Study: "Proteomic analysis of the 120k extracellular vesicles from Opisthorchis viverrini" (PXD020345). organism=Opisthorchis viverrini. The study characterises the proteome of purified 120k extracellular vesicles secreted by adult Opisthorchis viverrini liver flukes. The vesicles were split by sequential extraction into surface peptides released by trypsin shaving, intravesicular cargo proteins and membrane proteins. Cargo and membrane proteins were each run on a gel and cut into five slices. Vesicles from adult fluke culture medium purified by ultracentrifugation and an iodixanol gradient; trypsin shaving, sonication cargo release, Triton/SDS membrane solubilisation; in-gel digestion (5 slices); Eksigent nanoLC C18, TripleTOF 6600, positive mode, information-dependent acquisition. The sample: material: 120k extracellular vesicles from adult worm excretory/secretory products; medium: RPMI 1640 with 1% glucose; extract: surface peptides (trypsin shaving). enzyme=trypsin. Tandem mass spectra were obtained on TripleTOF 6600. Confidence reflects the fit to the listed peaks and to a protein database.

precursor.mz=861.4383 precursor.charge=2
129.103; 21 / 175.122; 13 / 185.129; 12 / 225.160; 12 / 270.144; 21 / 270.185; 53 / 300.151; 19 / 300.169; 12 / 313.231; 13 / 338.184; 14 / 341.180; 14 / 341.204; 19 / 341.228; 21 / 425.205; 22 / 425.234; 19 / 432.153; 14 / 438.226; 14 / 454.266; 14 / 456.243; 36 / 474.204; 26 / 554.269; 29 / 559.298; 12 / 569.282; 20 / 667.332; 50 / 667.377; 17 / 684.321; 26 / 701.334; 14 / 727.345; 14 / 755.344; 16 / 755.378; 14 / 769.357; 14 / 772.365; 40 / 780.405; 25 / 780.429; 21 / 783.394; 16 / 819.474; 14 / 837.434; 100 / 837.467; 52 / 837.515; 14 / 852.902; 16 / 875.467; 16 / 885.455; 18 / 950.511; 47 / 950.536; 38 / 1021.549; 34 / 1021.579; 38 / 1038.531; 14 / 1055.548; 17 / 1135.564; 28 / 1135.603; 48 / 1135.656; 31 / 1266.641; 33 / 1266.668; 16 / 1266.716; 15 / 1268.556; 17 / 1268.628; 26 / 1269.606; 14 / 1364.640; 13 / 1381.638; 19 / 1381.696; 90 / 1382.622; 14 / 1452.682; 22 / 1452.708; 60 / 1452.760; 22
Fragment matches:
- a2+, 129.103
- y1+, 175.122
- internal IA, 185.129
- b3+, 270.185
- y2+, 338.184
- internal ADMN, 432.153
- b5-H2O+, 438.226
- b5+, 456.243
- y10-H2O++, 559.298
- b6-H2O+, 569.282
- y5+, 667.332
- b7+, 701.334
- b8-NH3+, 755.344
- b8+, 772.365
- y6+, 780.429
- y14++, 783.394
- y7+, 837.434
- b9+, 885.455
- y8+, 950.536
- y9+, 1021.579
- b11-NH3+, 1038.531
- b11+, 1055.548
- y10+, 1135.603
- y11+, 1266.641
- y12-NH3+, 1364.640
- y12+, 1381.696
- y13+, 1452.708
Match: GVIADMNALGILESYR (confidence 99%)
Chemical formula: C75H124N20O24S
Error: -11.5 ppm
Backbone bonds with an ion: 12 of 15
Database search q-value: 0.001
Protein's organism: Opisthorchis viverrini
Observed mass: 1720.862 Da
Order taken from the database: G1-V2, L12-S14